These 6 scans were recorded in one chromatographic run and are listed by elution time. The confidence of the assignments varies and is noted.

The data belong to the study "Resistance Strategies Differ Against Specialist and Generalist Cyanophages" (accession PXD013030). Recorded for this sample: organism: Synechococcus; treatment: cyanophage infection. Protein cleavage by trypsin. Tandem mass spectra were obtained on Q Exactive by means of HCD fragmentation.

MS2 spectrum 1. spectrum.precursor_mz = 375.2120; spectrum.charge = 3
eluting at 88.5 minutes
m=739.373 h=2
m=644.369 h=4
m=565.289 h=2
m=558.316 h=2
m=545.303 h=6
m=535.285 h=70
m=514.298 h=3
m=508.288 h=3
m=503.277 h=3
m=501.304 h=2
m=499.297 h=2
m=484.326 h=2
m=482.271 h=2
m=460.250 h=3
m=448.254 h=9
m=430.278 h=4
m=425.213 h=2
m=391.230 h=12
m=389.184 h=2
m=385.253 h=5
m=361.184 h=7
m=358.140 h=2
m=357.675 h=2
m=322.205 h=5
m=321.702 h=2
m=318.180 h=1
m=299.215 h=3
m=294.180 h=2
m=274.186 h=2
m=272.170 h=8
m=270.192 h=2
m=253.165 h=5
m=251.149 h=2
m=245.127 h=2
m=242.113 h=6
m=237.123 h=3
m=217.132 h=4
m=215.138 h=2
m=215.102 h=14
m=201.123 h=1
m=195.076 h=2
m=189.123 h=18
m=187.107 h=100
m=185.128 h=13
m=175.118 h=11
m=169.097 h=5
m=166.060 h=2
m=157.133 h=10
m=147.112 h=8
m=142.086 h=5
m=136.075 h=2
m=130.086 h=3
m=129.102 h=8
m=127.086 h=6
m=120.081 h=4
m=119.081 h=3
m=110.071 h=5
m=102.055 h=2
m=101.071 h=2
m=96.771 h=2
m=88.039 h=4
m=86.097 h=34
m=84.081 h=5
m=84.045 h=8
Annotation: y1 = 175.12, y2 = 274.19, y4 = 430.28, y5 = 545.30, y6 = 644.37, y9-NH3++ = 503.28, imm Q-NH3 = 84.05, imm L/I = 86.10, imm Q = 101.07, imm H = 110.07
Proposed peptide: TQIHVN(deam)GVVR
Estimated probability: 65%
Precursor neutral mass: 1122.614 Da

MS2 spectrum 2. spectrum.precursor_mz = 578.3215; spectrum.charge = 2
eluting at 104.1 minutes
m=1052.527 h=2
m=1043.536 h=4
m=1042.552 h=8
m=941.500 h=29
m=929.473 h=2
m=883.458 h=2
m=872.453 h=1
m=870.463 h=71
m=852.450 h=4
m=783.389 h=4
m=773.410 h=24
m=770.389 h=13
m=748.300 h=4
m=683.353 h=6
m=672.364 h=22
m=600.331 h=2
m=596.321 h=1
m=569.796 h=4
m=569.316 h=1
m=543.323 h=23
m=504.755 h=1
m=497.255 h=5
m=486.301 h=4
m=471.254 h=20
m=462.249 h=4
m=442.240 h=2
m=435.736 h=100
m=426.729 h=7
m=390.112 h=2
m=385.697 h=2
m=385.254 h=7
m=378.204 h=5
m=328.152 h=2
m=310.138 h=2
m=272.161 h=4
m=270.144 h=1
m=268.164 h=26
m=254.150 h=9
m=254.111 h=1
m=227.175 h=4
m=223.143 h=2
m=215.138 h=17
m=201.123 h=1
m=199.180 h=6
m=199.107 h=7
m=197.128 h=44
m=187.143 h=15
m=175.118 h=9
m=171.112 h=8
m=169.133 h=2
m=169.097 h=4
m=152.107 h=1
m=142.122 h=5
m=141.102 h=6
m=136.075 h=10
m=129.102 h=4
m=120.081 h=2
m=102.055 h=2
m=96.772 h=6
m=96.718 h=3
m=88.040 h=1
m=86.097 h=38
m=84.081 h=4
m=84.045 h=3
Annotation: y1 = 175.12, y4 = 497.26, y5 = 596.32, y6 = 683.35, y7 = 770.39, y7++ = 385.70, y8 = 883.46, y8++ = 442.24, b3 = 272.16, b3-H2O = 254.15, imm Q-NH3 = 84.05, imm L/I = 86.10
Proposed peptide: ASLLSSVGQHR selected as M+1
Estimated probability: 70%
Precursor neutral mass: 1154.628 Da (M+1 peak)

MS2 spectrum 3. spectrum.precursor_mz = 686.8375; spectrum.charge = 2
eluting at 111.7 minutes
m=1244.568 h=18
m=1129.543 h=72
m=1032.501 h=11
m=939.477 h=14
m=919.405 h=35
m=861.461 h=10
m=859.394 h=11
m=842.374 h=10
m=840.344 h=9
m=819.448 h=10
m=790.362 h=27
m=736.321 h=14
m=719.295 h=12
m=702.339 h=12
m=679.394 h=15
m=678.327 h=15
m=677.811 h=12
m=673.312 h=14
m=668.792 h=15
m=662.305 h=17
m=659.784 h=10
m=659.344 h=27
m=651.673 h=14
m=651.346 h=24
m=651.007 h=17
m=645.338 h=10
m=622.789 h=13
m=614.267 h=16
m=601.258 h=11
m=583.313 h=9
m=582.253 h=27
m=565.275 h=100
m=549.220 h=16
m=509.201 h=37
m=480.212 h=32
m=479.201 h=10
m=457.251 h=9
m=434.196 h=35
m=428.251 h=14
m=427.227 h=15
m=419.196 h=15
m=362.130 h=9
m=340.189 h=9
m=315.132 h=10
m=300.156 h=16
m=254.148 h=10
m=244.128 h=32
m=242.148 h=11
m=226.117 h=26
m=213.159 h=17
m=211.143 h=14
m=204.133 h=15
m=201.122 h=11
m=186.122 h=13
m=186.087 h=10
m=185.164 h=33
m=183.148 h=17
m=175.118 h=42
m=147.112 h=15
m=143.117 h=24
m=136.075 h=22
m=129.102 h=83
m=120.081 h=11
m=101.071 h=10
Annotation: none
Proposed peptide: none found
Precursor neutral mass: 1371.660 Da

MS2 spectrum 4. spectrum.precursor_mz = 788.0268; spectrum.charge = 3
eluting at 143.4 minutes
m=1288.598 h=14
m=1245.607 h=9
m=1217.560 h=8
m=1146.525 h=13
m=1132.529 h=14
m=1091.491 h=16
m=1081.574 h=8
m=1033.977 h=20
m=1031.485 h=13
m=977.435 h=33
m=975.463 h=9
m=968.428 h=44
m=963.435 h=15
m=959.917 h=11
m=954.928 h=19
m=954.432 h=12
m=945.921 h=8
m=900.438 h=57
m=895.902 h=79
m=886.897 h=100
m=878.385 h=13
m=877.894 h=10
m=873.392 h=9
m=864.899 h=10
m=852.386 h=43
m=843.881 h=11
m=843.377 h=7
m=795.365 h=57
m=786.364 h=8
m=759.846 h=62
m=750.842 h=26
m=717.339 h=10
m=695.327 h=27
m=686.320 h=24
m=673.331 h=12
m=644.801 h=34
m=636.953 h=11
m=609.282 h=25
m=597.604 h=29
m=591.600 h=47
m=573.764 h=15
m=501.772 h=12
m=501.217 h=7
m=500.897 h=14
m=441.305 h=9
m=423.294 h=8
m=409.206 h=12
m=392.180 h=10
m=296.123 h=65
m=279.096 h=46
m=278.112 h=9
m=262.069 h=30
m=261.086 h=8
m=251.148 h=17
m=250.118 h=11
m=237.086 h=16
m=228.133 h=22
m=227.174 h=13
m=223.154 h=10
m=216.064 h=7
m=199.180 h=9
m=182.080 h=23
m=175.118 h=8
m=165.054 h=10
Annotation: y1 = 182.08, y2 = 296.12, y3 = 409.21, b2 = 251.15, b6 = 717.34, b11 = 1146.53, b11++ = 573.76, b12 = 1217.56, b12++ = 609.28, b13 = 1288.60, b13++ = 644.80, b14++ = 695.33, b15++ = 759.85, b16++ = 795.37, b17++ = 852.39, b18++ = 895.90, b19++ = 977.44, b20++ = 1033.98, y2-H2O = 278.11, y2-NH3 = 279.10, y3-NH3 = 392.18, b14-H2O++ = 686.32, b15-H2O++ = 750.84, b16-H2O++ = 786.36, b17-H2O++ = 843.38, b18-H2O++ = 886.90, b19-H2O++ = 968.43, a2 = 223.15, internal IN = 228.13, b17-H2O++ isotope = 843.88
Proposed peptide: HIQSNHGLSGDAATEANSYINY
Estimated probability: 99%
Share of listed intensity explained: 64%
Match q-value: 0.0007
Precursor neutral mass: 2361.059 Da

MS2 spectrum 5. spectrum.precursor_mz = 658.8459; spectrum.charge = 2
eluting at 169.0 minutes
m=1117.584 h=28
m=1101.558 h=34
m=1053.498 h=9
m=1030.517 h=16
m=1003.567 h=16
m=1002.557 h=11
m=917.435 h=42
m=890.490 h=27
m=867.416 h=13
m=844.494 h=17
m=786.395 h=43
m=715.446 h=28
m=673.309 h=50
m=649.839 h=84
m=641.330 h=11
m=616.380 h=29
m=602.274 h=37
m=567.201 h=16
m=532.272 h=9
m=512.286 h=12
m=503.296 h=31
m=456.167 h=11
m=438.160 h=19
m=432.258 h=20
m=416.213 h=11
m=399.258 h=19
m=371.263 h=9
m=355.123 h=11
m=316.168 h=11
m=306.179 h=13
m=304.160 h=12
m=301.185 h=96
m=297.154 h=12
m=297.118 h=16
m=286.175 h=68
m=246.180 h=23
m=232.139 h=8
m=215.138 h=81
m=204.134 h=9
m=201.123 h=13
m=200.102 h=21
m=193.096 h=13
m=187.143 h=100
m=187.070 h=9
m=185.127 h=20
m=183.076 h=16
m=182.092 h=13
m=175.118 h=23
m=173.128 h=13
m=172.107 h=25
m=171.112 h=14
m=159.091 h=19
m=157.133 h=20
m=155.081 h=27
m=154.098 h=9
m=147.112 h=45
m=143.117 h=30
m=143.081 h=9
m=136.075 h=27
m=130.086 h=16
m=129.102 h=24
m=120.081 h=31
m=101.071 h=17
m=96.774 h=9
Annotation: y1 = 147.11, y2 = 246.18, y3 = 432.26, y4 = 503.30, y5 = 616.38, y6 = 715.45, y7 = 844.49, y9 = 1002.56, y10 = 1117.58, b2 = 200.10, y1-H2O = 129.10, y1-NH3 = 130.09, b2-H2O = 182.09, b2-NH3 = 183.08, b3-H2O = 297.12, b4-NH3 = 355.12, b5-NH3 = 456.17, b9-H2O = 867.42, b10-H2O = 1053.50, a1 = 101.07, a2 = 172.11, precursor-H2O++ = 649.84, imm W = 159.09
Proposed peptide: QAN(deam)GTEVIAWVK
Estimated probability: 99%
Share of listed intensity explained: 33%
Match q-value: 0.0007
Precursor neutral mass: 1315.677 Da

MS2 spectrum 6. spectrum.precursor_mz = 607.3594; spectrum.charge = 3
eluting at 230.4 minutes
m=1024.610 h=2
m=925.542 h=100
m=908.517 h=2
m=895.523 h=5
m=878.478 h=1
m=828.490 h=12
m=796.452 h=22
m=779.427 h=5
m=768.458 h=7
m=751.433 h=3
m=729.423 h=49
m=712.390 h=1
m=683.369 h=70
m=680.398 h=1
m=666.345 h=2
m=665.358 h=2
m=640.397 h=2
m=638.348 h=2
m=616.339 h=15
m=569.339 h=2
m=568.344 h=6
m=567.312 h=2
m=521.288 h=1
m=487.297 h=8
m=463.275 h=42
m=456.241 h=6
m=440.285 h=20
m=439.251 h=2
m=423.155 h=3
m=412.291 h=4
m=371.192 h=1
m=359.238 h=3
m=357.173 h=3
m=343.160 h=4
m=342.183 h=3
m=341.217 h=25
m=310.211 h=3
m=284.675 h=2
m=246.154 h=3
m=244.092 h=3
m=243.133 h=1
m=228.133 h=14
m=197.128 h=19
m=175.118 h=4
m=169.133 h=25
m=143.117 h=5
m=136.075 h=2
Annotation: y1 = 175.12, y2 = 246.15, y3 = 359.24, y4 = 487.30, y5 = 616.34, y6 = 729.42, y7 = 828.49, y8 = 925.54, y8++ = 463.28, y9 = 1024.61, b2 = 228.13, b3 = 341.22, b4 = 440.29, b5 = 568.34, b6 = 683.37, b7 = 796.45, b8 = 895.52, y6-NH3 = 712.39, y8-NH3 = 908.52, b6-H2O = 665.36, b6-NH3 = 666.35, b7-NH3 = 779.43, a1 = 143.12, a4 = 412.29, a7 = 768.46, internal VP-CO = 169.13, internal VP = 197.13, internal LE = 243.13, internal QD = 244.09, internal LVP = 310.21, internal VQD = 343.16, internal QDL = 357.17, internal LEQ = 371.19, internal PVLE = 439.25, internal LVQD = 456.24, internal PVLEQ = 567.31, internal PVLEQI = 680.40
Proposed peptide: (cam)-IGLVQDLVPVLEQIAR
Estimated probability: 70%
Precursor neutral mass: 1819.056 Da